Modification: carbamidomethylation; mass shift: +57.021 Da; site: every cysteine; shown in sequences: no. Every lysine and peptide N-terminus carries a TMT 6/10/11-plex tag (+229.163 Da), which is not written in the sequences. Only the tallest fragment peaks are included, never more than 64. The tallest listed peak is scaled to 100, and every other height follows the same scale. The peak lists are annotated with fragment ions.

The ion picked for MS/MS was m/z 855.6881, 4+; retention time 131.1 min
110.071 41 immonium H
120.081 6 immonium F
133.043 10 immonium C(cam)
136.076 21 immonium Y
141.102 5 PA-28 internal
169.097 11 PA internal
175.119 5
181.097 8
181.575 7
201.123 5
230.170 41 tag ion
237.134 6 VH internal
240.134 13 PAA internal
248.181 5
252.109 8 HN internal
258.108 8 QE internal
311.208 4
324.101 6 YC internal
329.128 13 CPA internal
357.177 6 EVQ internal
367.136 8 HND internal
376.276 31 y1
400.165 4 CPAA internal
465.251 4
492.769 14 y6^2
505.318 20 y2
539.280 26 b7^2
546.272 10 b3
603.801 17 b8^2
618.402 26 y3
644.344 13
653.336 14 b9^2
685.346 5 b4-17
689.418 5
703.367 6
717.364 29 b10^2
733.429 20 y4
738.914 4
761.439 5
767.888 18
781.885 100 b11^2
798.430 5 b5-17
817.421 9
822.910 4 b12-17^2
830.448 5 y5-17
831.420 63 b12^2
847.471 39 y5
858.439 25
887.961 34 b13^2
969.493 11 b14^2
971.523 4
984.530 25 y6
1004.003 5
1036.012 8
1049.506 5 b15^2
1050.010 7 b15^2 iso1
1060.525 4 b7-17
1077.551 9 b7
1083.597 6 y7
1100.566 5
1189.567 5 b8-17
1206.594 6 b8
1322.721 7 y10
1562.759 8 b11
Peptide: NSDRLFDEVQEVIYCPAAVHNDLEK, probability 99%
Mods: only the fixed ones; Elemental formula: C144[13C]8H237N37[15N]2O48S; Error: -0.0 ppm; Matched intensity: 84%; Cleavages seen: 17 of 24; Source protein: Secernin-3 (Scrn3, Q3TMH2); Position in protein: 26-50; Species: Mus musculus

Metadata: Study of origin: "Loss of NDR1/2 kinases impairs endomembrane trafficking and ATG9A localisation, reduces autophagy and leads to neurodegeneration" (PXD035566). Sample: Mus musculus. Recorded for this sample: strain: C57BL/6J background; material: hippocampus; time: postnatal day 20; extract: total proteome (phospho-enrichment flow-through), high-pH reversed-phase fraction; tmt mix: 5 control and 5 Ndr1/2 double knockout hippocampi; fraction: high-pH fraction 4. Digestion was done with trypsin. Mass spectrometer Orbitrap Eclipse, fragmentation HCD.